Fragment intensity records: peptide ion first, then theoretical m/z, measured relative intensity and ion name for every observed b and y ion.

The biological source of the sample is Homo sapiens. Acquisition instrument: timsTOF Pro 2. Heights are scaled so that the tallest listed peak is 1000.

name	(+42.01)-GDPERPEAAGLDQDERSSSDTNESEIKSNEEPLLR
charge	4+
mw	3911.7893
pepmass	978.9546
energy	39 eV
Mass | Int. | ion
498.340 | 1000 | y4
543.301 | 757 | y9++
599.843 | 640 | y10++
627.382 | 432 | y5
756.425 | 640 | y6
870.468 | 297 | y7
879.947 | 847 | y15++
894.395 | 522 | b8
957.500 | 207 | y8
965.432 | 522 | b9
980.977 | 964 | y17++
1068.009 | 522 | y19++
1250.029 | 459 | b23++
1250.565 | 198 | b12
1358.066 | 297 | b25++

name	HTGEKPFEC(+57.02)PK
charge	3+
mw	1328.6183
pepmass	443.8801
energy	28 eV
Mass | Int. | ion
239.114 | 390 | b2
244.166 | 396 | y2
296.135 | 293 | b3
325.666 | 415 | b6++
389.184 | 146 | y6++
404.196 | 762 | y3
425.178 | 1000 | b4
533.239 | 780 | y4
553.273 | 433 | b5
680.307 | 701 | y5
777.360 | 774 | y6
797.394 | 128 | b7
905.455 | 354 | y7
926.437 | 366 | b8

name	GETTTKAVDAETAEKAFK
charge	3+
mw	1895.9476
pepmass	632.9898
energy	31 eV
Mass | Int. | ion
288.119 | 152 | b3
294.181 | 249 | y2
347.200 | 249 | y6++
365.218 | 272 | y3
389.167 | 177 | b4
394.711 | 214 | b8++
397.724 | 509 | y7++
452.225 | 265 | b9++
462.245 | 154 | y8++
487.743 | 184 | b10++
490.214 | 182 | b5
493.313 | 217 | y4
497.764 | 226 | y9++
552.264 | 124 | b11++
555.277 | 258 | y10++
602.788 | 152 | b12++
604.812 | 212 | y11++
618.309 | 92 | b6
622.356 | 733 | y5
640.330 | 207 | y12++
689.346 | 657 | b7
693.393 | 583 | y6
704.378 | 509 | y13++
754.901 | 168 | y14++
788.415 | 263 | b8
794.441 | 1000 | y7
802.394 | 136 | b16++
805.425 | 364 | y15++
855.949 | 714 | y16++
875.928 | 198 | b17++
903.442 | 709 | b9
920.470 | 300 | y17++
923.483 | 604 | y8
974.479 | 493 | b10
994.520 | 205 | y9
1103.521 | 104 | b11
1109.547 | 237 | y10
1204.569 | 237 | b12
1208.616 | 115 | y11
1279.653 | 129 | y12
1404.649 | 184 | b14

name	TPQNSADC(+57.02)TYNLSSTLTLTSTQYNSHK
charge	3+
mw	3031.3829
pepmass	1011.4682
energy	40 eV
Mass | Int. | ion
371.204 | 520 | y3
439.212 | 450 | y7++
441.209 | 264 | b4
485.247 | 372 | y4
528.241 | 535 | b5
589.794 | 535 | y10++
599.278 | 473 | b6
640.318 | 628 | y11++
648.310 | 481 | y5
696.859 | 542 | y12++
714.305 | 488 | b7
776.369 | 318 | y6
834.415 | 961 | y15++
877.416 | 481 | y7
964.448 | 698 | y8
1029.510 | 698 | y18++
1065.496 | 1000 | y9
1138.447 | 287 | b10
1178.580 | 372 | y10
1217.563 | 473 | y21++
1252.490 | 155 | b11
1279.628 | 496 | y11
1296.598 | 628 | y23++
1353.619 | 752 | y24++
1365.574 | 155 | b12

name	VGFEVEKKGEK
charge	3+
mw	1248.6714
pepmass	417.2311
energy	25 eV
Mass | Int. | ion
333.177 | 609 | y3
433.208 | 596 | b4
461.272 | 569 | y4
473.764 | 563 | y8++
547.298 | 371 | y9++
575.809 | 749 | y10++
589.367 | 523 | y5
718.409 | 1000 | y6
817.478 | 695 | y7
946.520 | 510 | y8

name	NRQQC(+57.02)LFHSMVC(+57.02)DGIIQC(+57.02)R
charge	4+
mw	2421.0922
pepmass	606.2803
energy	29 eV
Mass | Int. | ion
271.151 | 181 | b2
335.150 | 117 | y2
399.210 | 263 | b3
400.695 | 213 | b6++
463.208 | 484 | y3
474.229 | 59 | b7++
527.268 | 168 | b4
542.759 | 292 | b8++
576.292 | 1000 | y4
586.275 | 245 | b9++
651.795 | 511 | b10++
687.299 | 122 | b5
689.376 | 197 | y5
701.329 | 428 | b11++
746.398 | 170 | y6
781.345 | 186 | b12++
800.383 | 183 | b6
838.858 | 202 | b13++
861.425 | 133 | y7
867.369 | 423 | b14++
868.407 | 122 | y14++
923.911 | 189 | b15++
947.452 | 218 | b7
948.423 | 56 | y15++
1012.452 | 168 | y16++
1084.510 | 117 | b8

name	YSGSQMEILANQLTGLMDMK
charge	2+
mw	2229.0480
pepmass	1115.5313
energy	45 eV
Mass | Int. | ion
251.103 | 457 | b2
278.153 | 364 | y2
393.180 | 664 | y3
523.215 | 707 | b5
524.221 | 600 | y4
637.305 | 743 | y5
654.255 | 607 | b6
694.326 | 529 | y6
783.298 | 793 | b7
795.374 | 850 | y7
896.382 | 1000 | b8
908.458 | 457 | y8
1009.466 | 671 | b9
1036.517 | 400 | y9
1080.503 | 414 | b10
1150.559 | 707 | y10
1194.546 | 693 | b11
1221.597 | 529 | y11
1322.604 | 71 | b12
1334.681 | 400 | y12
1447.765 | 150 | y13
1536.736 | 336 | b14
1576.807 | 307 | y14

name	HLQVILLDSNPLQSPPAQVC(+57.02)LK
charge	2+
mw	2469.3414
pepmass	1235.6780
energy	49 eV
Mass | Int. | ion
379.209 | 629 | b3
478.277 | 556 | b4
591.361 | 691 | b5
815.444 | 543 | y7
817.529 | 444 | b7
912.497 | 1000 | y8
932.556 | 370 | b8
999.529 | 753 | y9
1127.588 | 148 | y10
1343.768 | 432 | b12

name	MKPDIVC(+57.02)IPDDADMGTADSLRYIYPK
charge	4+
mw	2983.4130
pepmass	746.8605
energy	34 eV
Mass | Int. | ion
244.166 | 625 | y2
260.143 | 539 | b2
407.229 | 531 | y3
422.706 | 555 | b7++
472.222 | 352 | b4
520.300 | 422 | y8++
520.313 | 750 | y4
585.288 | 797 | b10++
585.307 | 609 | b5
613.332 | 164 | y10++
642.802 | 586 | b11++
683.376 | 719 | y5
684.375 | 500 | b6
692.367 | 625 | y12++
735.834 | 469 | b13++
757.887 | 562 | y13++
815.401 | 383 | y14++
839.477 | 172 | y6
844.406 | 492 | b7
850.919 | 992 | y15++
908.433 | 562 | y16++
952.561 | 578 | y7
957.490 | 312 | b8
965.946 | 625 | y17++
1014.473 | 1000 | y18++
1039.594 | 78 | y8
1151.030 | 375 | y20++
1151.529 | 461 | b21++
1225.658 | 156 | y10
1383.727 | 406 | y12
1470.660 | 477 | b13